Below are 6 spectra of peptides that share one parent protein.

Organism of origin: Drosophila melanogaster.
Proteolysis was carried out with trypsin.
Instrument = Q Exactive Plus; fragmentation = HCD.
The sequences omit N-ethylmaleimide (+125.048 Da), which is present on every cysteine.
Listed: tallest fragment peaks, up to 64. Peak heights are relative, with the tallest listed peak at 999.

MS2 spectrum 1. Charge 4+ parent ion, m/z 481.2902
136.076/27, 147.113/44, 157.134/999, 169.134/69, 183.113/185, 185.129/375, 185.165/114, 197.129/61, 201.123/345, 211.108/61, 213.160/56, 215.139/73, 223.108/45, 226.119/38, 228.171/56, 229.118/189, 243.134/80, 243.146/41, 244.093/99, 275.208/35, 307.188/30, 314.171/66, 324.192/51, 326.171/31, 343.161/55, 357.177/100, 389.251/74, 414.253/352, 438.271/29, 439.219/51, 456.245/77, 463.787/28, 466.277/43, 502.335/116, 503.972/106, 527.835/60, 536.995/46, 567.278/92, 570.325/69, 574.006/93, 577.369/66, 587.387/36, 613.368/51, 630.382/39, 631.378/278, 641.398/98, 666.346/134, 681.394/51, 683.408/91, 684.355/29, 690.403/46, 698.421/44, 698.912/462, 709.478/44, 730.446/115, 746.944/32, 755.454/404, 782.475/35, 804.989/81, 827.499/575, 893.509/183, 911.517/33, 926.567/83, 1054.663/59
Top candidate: ALEVLDQVKVPVEINKK [very high]
Matched peaks: 147.113 = y1+, 275.208 = y2+, 389.251 = y3+, 502.335 = y4+, 631.378 = y5+, 730.446 = y6+, 827.499 = y7+, 414.253 = y7++, 926.567 = y8+, 463.787 = y8++, 1054.663 = y9+, 527.835 = y9++, 577.369 = y10++, 641.398 = y11++, 698.912 = y12++, 466.277 = y12+++, 755.454 = y13++, 503.972 = y13+++, 804.989 = y14++, 536.995 = y14+++, 185.129 = b2+, 314.171 = b3+, 613.368 = y5-H2O+, 307.188 = y5-H2O++, 690.403 = y12-NH3++, 746.944 = y13-NH3++, 157.134 = a2+, 169.134 = internal VP-CO, 185.165 = internal VL-CO, 197.129 = internal VP, 201.123 = internal EV-CO, 211.108 = internal EV-H2O, 213.160 = internal VL, 215.139 = internal LE-CO, 228.171 = internal VK, 229.118 = internal EV, 243.134 = internal LE, 243.146 = internal NK, 244.093 = internal DQ, 326.171 = internal PVE, 343.161 = internal DQV, 357.177 = internal LDQ, 456.245 = internal VLDQ, 681.394 = internal PVEINK

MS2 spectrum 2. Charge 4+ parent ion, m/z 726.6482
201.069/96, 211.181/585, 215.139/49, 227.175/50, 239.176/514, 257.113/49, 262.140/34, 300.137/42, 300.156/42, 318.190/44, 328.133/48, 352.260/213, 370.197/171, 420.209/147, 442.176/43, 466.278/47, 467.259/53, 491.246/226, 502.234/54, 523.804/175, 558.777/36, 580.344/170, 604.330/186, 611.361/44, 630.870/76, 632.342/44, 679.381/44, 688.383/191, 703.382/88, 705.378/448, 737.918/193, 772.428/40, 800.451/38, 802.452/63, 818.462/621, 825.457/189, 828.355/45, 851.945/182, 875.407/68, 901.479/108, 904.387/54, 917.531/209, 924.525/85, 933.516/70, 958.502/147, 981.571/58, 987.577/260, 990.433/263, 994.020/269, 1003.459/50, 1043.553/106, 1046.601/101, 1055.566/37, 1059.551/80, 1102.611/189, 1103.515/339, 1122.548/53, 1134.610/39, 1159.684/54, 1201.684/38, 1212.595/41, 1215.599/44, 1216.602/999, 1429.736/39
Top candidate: TKVHPALADLLTDVCVNAVLTIASADK [very high]
Matched peaks: 262.140 = y2+, 420.209 = y4+, 491.246 = y5+, 604.330 = y6+, 705.378 = y7+, 818.462 = y8+, 917.531 = y9+, 1102.611 = y11+, 1201.684 = y12+, 1429.736 = y13+, 466.278 = b4+, 933.516 = b9+, 467.259 = b9++, 1046.601 = b10+, 523.804 = b10++, 1159.684 = b11+, 580.344 = b11++, 630.870 = b12++, 688.383 = b13++, 737.918 = b14++, 851.945 = b15++, 901.479 = b16++, 958.502 = b17++, 994.020 = b18++, 1043.553 = b19++, 800.451 = y8-H2O+, 679.381 = b13-H2O++, 215.139 = internal LT, 227.175 = internal LL, 300.137 = internal VC-CO, 300.156 = internal LAD, 328.133 = internal VC, 442.176 = internal CVN

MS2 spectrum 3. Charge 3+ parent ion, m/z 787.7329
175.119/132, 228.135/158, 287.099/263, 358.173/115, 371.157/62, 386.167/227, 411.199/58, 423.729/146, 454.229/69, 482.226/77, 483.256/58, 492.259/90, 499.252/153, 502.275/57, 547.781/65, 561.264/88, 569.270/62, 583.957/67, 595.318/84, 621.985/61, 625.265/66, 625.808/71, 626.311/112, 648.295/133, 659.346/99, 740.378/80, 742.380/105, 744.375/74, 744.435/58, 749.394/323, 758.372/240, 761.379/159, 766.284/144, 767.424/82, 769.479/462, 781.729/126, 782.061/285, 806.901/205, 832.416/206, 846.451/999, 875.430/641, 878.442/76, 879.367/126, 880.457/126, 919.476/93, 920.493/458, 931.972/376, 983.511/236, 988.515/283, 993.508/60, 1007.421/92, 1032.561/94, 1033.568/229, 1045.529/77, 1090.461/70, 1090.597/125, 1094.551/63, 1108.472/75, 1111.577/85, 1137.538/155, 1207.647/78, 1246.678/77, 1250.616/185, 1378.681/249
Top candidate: DGNVLLHEMQIQHPTASMIAR [very high]
Matched peaks: 175.119 = y1+, 846.451 = y8+, 423.729 = y8++, 983.511 = y9+, 492.259 = y9++, 1111.577 = y10+, 742.380 = y13++, 875.430 = y15++, 931.972 = y16++, 988.515 = y17++, 287.099 = b3+, 386.167 = b4+, 499.252 = b5+, 749.394 = b7+, 878.442 = b8+, 1137.538 = b10+, 569.270 = b10++, 1250.616 = b11+, 625.808 = b11++, 1378.681 = b12+, 758.372 = b13++, 806.901 = b14++, 483.256 = y9-H2O++, 1094.551 = y10-NH3+, 482.226 = b5-NH3+, 358.173 = a4+, 781.729 = prec-H2O+++, 782.061 = prec-NH3+++
Probable co-eluting peptide: CEHDGVLQTPSGEPQFM[Oxidation]TIK (3+), giving 766.284 = b6+, 879.367 = b7+, 880.457 = y7+, 1007.421 = b8+, 1108.472 = b9+

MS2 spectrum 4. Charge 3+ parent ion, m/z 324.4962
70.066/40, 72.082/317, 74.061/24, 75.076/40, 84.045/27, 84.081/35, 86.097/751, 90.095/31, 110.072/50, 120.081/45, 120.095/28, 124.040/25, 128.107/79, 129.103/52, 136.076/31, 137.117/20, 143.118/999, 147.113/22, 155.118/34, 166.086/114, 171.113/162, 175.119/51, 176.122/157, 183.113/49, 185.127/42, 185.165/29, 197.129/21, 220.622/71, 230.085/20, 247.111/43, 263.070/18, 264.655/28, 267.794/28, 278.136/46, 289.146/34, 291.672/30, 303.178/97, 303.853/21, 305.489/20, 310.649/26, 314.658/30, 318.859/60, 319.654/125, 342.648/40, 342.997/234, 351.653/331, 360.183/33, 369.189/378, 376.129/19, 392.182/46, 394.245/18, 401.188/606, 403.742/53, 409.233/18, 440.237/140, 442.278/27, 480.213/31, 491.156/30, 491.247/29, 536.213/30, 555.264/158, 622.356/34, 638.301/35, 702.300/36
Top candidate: GLVM[Oxidation]DHGAR [very high]
Matched peaks: 175.119 = y1+, 303.178 = y3+, 440.237 = y4+, 220.622 = y4++, 555.264 = y5+, 278.136 = y5++, 702.300 = y6+, 351.653 = y6++, 401.188 = y7++, 267.794 = y7+++, 305.489 = y8+++, 171.113 = b2+, 638.301 = y6-CH4SO+, 319.654 = y6-CH4SO++, 342.648 = y6-H2O++, 369.189 = y7-CH4SO++, 392.182 = y7-H2O++, 143.118 = a2+, 247.111 = internal VM[Oxidation], 263.070 = internal M[Oxidation]D, 72.082 = imm. V, 86.097 = imm. L/I, 110.072 = imm. H

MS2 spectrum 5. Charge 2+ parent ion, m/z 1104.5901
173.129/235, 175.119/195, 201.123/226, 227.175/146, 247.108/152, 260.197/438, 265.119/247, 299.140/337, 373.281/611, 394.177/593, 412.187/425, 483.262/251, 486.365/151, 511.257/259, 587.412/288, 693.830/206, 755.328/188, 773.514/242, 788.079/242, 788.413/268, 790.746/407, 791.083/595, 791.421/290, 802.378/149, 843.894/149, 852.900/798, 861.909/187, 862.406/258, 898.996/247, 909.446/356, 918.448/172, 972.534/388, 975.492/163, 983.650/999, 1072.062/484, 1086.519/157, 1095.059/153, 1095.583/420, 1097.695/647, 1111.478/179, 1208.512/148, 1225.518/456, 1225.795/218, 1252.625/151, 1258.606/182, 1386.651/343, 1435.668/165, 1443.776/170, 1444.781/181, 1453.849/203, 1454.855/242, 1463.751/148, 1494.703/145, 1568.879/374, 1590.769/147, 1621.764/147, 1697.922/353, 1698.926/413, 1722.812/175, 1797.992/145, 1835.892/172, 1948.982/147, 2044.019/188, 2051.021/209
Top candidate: YTFVEDCKNPLSVTILIK [very high]
Matched peaks: 260.197 = y2+, 373.281 = y3+, 486.365 = y4+, 587.412 = y5+, 773.514 = y7+, 983.650 = y9+, 1097.695 = y10+, 1225.795 = y11+, 1453.849 = y12+, 1568.879 = y13+, 1697.922 = y14+, 898.996 = y15++, 972.534 = y16++, 265.119 = b2+, 412.187 = b3+, 511.257 = b4+, 755.328 = b6+, 1111.478 = b8+, 1225.518 = b9+, 1435.668 = b11+, 1621.764 = b13+, 1722.812 = b14+, 861.909 = b14++, 1835.892 = b15+, 918.448 = b15++, 1948.982 = b16+, 247.108 = b2-H2O+, 394.177 = b3-H2O+, 802.378 = b13-H2O++, 852.900 = b14-H2O++, 909.446 = b15-H2O++, 483.262 = a4+, 1095.583 = prec-H2O++, 173.129 = internal LS-CO, 201.123 = internal LS, 227.175 = internal IL, 862.406 = b14++ isotope, 1454.855 = y12+ isotope, 1698.926 = y14+ isotope

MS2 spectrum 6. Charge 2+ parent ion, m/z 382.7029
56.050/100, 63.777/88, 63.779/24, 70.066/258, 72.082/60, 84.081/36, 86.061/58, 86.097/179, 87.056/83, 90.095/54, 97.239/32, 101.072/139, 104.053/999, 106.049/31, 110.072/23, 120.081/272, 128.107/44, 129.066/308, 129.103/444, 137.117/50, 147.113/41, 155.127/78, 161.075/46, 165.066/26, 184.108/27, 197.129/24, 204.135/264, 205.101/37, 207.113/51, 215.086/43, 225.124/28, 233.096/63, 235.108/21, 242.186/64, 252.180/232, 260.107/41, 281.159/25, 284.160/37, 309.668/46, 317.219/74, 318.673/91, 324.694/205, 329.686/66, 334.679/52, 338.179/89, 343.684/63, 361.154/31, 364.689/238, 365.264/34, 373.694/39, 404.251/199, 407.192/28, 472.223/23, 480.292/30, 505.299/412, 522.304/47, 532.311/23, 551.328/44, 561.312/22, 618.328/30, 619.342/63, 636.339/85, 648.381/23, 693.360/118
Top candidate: AGMTSLKG [very high]
Matched peaks: 204.135 = y2+, 317.219 = y3+, 404.251 = y4+, 505.299 = y5+, 636.339 = y6+, 318.673 = y6++, 693.360 = y7+, 129.066 = b2+, 260.107 = b3+, 361.154 = b4+, 618.328 = y6-H2O+, 309.668 = y6-H2O++, 338.179 = y7-H2O++, 101.072 = a2+, 373.694 = prec-H2O++, 205.101 = internal MT-CO, 215.086 = internal MT-H2O, 233.096 = internal MT, 242.186 = internal LK, 84.081 = imm. K-NH3, 86.097 = imm. L/I, 104.053 = imm. M

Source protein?
Chaperonin containing TCP1 subunit 6 (CCT6, Q9VXQ5).

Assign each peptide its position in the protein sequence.
DGNVLLHEMQIQHPTASMIAR (59-79), ALEVLDQVKVPVEINKK (130-146), TKVHPALADLLTDVCVNAVLTIASADK (158-184), GLVMDHGAR (211-219), YTFVEDCKNPLSVTILIK (362-379), AGMTSLKG (526-533).

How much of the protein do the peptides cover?
The coverage comes to 100 of 533 residues, or 19%.